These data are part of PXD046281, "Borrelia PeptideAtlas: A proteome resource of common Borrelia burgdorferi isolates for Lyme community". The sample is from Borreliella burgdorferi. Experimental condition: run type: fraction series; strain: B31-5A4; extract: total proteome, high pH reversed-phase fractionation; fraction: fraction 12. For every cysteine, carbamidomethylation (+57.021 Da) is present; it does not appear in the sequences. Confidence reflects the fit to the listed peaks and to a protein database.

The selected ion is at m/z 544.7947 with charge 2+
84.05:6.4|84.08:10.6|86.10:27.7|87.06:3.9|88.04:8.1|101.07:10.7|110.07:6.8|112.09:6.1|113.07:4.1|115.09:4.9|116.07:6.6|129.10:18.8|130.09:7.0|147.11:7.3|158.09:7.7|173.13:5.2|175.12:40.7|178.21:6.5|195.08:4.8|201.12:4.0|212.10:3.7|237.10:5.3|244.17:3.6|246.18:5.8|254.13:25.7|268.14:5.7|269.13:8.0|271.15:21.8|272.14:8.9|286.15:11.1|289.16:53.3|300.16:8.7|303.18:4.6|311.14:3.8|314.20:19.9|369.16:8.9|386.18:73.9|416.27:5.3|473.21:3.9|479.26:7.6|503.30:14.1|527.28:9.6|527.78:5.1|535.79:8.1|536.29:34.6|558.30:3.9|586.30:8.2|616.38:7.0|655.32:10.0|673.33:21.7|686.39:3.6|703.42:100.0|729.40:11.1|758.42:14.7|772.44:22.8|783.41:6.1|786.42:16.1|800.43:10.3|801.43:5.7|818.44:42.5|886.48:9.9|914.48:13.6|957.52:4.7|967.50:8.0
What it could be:
* NRN[+0.9840]SISLQR [0.99]
Modified residues: deamidation on N3
Molecular formula: C43H77N17O16
Theoretical neutral mass: 1087.5734 Da
Cleavages seen: 7 of 8
Neutral mass: 1087.575 Da
Order not fixed by the main ion series: N1-R2
Peak labels: y1 = 175.12, y2 = 303.18, y3 = 416.27, y4 = 503.30, y5 = 616.38, y6 = 703.42, y7 = 818.44, b2 = 271.15, b3 = 386.18, b4 = 473.21, b5 = 586.30, b6 = 673.33, b7 = 786.42, b8 = 914.48, y1-NH3 = 158.09, y2-NH3 = 286.15, y6-NH3 = 686.39, y7-H2O = 800.43, y8-NH3 = 957.52, y8-NH3++ = 479.26, b2-NH3 = 254.13, b3-NH3 = 369.16, b6-H2O = 655.32, a1 = 87.06, a5 = 558.30, a7 = 758.42, a8 = 886.48, prec-H2O++ = 535.79, prec-NH3++ = 536.29, internal SI-CO = 173.13, internal SI = 201.12, internal RN[+0.9840] = 272.14, Imm-Q-NH3 = 84.05, Imm-L/I = 86.10, Imm-Q = 101.07, Imm-R-NH3 = 112.09, y7-H2O iso1 = 801.43